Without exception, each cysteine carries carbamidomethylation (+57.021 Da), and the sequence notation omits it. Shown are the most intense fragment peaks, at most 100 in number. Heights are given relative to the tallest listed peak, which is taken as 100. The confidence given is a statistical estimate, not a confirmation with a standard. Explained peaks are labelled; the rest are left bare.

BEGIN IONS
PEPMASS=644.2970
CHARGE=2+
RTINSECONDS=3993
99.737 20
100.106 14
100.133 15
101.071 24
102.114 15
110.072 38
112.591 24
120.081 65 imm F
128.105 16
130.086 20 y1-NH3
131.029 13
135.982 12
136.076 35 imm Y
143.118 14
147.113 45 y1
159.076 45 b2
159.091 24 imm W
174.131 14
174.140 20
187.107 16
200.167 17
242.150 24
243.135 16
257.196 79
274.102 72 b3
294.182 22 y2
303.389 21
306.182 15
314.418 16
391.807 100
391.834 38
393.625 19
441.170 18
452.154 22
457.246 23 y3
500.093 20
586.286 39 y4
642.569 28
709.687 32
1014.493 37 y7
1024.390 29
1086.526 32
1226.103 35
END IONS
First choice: TGDEWIEYFK
Conf.: 99%
PTMs: none; Theoretical neutral mass: 1286.5819 Da; Precursor mass error: -1.9 ppm; Backbone bonds with an ion: 6 of 9; Order not shown by the fragments: T1-G2, E4-I6

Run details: Origin (species): Schistosoma mansoni. Dissected worm fragments were sonicated, denatured with RapiGest, reduced, alkylated and trypsin-digested; 700 ng of peptides per run were separated over a 90 min gradient on a Q Exactive HF in positive mode with Top16 DDA. Conditions of this sample: material: esophageal fragment of adult worm; time: adult, 45 days after mouse infection. The digesting enzyme was trypsin. The peptides were measured on Q Exactive HF.